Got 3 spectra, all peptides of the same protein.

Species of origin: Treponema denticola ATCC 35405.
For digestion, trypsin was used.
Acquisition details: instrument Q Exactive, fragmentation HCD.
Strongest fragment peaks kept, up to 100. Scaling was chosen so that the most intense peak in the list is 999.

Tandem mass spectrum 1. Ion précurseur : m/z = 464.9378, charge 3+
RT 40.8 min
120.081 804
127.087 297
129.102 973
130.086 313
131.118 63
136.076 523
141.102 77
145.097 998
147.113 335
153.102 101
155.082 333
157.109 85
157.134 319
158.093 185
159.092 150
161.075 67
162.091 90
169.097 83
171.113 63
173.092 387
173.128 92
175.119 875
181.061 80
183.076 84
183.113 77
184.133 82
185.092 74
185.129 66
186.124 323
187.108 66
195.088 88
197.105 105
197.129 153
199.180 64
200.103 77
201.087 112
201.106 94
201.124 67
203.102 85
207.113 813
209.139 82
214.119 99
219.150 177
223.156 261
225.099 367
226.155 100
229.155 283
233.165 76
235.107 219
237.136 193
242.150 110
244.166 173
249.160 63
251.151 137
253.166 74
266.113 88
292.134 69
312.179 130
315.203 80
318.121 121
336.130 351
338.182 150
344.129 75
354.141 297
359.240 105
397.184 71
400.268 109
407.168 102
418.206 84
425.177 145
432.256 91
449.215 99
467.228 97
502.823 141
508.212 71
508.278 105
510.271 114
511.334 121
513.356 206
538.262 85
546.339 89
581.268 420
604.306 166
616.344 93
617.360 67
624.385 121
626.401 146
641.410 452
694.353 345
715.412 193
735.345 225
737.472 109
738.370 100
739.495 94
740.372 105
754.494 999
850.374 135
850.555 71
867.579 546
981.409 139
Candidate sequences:
#1 TAESHILQLRPK: 99%
Fragment annotation:
129.102: y1-H2O
130.086: y1-NH3
145.097: a2
147.113: y1
155.082: b2-H2O
173.092: b2
226.155: y2-H2O
244.166: y2
336.130: int. ESH-H2O
338.182: int. SHI
354.141: int. ESH
400.268: y3
425.177: int. AESH
467.228: int. ESHI
502.823: y8^2
508.212: b5-H2O
511.334: int. LQLR
513.356: y4
546.339: y9^2
624.385: y5-NH3
641.410: y5
737.472: y6-NH3
754.494: y6
850.555: y7-NH3
867.579: y7

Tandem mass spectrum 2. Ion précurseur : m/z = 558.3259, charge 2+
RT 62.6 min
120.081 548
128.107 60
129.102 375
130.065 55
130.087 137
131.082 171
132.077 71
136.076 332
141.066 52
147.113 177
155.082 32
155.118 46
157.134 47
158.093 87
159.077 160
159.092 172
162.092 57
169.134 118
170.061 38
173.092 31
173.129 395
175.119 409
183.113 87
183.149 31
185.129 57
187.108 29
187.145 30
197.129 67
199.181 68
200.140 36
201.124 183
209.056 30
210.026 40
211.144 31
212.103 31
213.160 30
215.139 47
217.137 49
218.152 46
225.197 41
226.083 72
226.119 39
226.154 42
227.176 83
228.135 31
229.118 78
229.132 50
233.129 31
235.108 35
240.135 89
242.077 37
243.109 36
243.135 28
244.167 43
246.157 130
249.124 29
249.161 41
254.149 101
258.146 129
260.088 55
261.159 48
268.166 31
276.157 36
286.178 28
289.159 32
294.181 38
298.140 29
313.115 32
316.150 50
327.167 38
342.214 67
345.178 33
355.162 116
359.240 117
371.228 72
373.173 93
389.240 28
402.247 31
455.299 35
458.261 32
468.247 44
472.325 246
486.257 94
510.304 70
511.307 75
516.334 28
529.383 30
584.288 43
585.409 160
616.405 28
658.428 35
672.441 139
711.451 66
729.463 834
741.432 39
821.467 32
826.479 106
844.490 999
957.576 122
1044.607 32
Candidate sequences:
#1 ASIDGSILIAR: 99%
Fragment annotation:
131.082: a2
141.066: b2-H2O
157.134: int. IA-CO
158.093: y1-NH3
159.077: b2
173.129: int. SI-CO
175.119: y1
183.113: int. SI-H2O
185.129: int. IA
199.181: int. IL-CO
201.124: int. SI
227.176: int. IL
229.118: int. ID
229.132: y2-NH3
240.135: int. GSI-H2O
242.077: int. DGS-H2O
244.167: a3
246.157: y2
254.149: b3-H2O
258.146: int. GSI
260.088: int. DGS
298.140: int. SID-H2O
316.150: int. SID
342.214: y3-NH3
359.240: y3
371.228: int. GSIL
373.173: int. SIDG
455.299: y4-NH3
472.325: y4
585.409: y5
672.441: y6
711.451: y7-H2O
729.463: y7
826.479: y8-H2O
844.490: y8
957.576: y9
1044.607: y10

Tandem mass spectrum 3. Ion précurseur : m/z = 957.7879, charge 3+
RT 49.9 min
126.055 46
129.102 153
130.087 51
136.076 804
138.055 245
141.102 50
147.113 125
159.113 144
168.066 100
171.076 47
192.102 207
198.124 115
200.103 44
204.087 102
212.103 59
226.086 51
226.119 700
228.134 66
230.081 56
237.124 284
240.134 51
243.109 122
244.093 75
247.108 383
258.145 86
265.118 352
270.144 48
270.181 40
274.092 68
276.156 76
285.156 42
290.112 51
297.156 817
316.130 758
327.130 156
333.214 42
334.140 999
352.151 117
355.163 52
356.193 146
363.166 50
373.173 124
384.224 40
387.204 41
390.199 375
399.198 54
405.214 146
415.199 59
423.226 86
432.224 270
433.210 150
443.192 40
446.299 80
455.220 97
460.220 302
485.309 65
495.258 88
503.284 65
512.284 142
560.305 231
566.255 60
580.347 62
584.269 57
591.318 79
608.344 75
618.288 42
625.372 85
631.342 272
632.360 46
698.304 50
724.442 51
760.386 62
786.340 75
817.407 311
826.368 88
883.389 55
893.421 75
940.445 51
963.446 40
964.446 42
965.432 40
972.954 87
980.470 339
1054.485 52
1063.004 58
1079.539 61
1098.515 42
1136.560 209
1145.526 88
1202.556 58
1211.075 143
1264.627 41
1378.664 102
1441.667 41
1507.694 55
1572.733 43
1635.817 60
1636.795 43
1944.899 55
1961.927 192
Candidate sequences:
#1 YTSVPQAYPNDKENQGVYGEAGINEK: 99%
Fragment annotation:
129.102: y1-H2O
130.087: y1-NH3
136.076: Imm-Y
147.113: y1
198.124: int. PQ-CO
200.103: int. QA
212.103: int. PN
226.119: int. PQ
228.134: int. IN
237.124: a2
243.109: int. NQ
244.093: int. EN
247.108: b2-H2O
258.145: y2-H2O
265.118: b2
276.156: y2
285.156: int. QGV
297.156: int. PQA
327.130: int. PND
334.140: b3-H2O
352.151: b3
356.193: int. AGIN
363.166: int. QAY
373.173: y3-NH3
390.199: y3
399.198: int. NQGV
433.210: b4-H2O
460.220: int. PQAY
503.284: y4
560.305: y5
584.269: int. PNDKE
631.342: y6
760.386: y7
817.407: y8
963.446: y9-NH3
964.446: y9-NH3 isotope
972.954: y18-NH3^2
980.470: y9
1054.485: y19-NH3^2
1063.004: y19^2
1079.539: y10
1098.515: y20^2
1136.560: y11
1202.556: y22-NH3^2
1211.075: y22^2
1264.627: y12
1378.664: y13
1507.694: y14
1944.899: y18-NH3
1961.927: y18

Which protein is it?
Dipeptidase (TDE_2584, Q73K33).

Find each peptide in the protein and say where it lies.
ASIDGSILIAR (22-32), YTSVPQAYPNDKENQGVYGEAGINEK (76-101), TAESHILQLRPK (329-340).

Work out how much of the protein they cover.
The covered part amounts to 49 of 483 residues (10%).